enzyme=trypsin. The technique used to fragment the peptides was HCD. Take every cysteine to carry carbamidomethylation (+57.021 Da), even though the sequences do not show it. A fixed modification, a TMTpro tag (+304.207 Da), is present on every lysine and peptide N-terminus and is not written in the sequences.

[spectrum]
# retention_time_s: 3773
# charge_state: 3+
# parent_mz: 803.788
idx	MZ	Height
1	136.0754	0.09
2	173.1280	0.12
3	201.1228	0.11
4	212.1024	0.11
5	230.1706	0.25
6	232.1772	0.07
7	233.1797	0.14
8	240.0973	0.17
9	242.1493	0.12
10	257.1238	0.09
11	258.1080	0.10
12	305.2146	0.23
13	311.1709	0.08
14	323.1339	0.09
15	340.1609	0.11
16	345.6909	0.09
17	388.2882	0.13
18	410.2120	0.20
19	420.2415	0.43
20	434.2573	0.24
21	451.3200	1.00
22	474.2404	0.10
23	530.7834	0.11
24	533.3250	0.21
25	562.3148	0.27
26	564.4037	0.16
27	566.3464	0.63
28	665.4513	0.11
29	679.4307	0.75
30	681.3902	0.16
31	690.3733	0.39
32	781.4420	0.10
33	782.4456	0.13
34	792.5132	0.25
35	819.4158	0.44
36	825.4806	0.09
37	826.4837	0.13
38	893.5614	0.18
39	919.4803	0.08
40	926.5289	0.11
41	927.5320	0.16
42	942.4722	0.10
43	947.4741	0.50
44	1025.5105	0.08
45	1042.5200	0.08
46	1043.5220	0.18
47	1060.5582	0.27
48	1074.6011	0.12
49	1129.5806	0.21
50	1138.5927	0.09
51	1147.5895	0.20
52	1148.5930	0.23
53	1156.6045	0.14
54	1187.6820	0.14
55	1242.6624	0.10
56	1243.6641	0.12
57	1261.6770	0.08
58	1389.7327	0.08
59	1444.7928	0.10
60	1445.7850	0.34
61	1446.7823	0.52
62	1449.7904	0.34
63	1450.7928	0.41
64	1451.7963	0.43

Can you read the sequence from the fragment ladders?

Precursor m/z 803.788, charge 3+, neutral mass 2408.342 Da.

The y ladder begins at 19.018 (water plus a proton) and is read from the C-terminus:
y1 451.3200: +432.3022 = K(+304.21)
y2 566.3464: +115.0264 = D
y3 679.4307: +113.0843 = L/I
y4 792.5132: +113.0825 = L/I
y5 893.5614: +101.0482 = T
Interval from the last y ion to the full peptide (MH+): 1515.79 = a gap, left open

b ladder (N-terminus first), start = proton (1.007):
b1 434.2573: +433.2500 = E with the terminal +304.21
b2 562.3148: +128.0575 = Q
b3 690.3733: +128.0585 = Q
b4 819.4158: +129.0425 = E
b5 947.4741: +128.0583 = Q
b6 1060.5582: +113.0841 = L/I
b7 1147.5895: +87.0313 = S

Given the precursor mass, the b ion at 1147.5895 and the y ion at 893.5614 break bonds that are 369.21 apart: a gap, left open

Sequence with mass gaps: EQQEQLS<gap 369.21>TLLDK. L stands for leucine or isoleucine, which have the same mass.

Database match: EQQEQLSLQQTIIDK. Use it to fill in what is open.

369.21 = LQQ (calculated 369.201)
The peptide's calculated mass is 2408.341 Da.

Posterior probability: 99%
Matched peaks:
internal LS-CO	173.1280
internal LS	201.1228
internal QE-H2O	240.0973
internal QL	242.1493
internal QQ	257.1238
internal QE	258.1080
cleaved tag	305.2146
b1	434.2573
y1	451.3200
b2	562.3148
y2	566.3464
y3	679.4307
b3	690.3733
y4	792.5132
b4	819.4158
y5	893.5614
a5	919.4803
b5	947.4741
b6-NH3	1043.5220
b6	1060.5582
b7-H2O	1129.5806
b7	1147.5895
b7 M+1	1148.5930
b8-H2O	1242.6624
b8-H2O M+1	1243.6641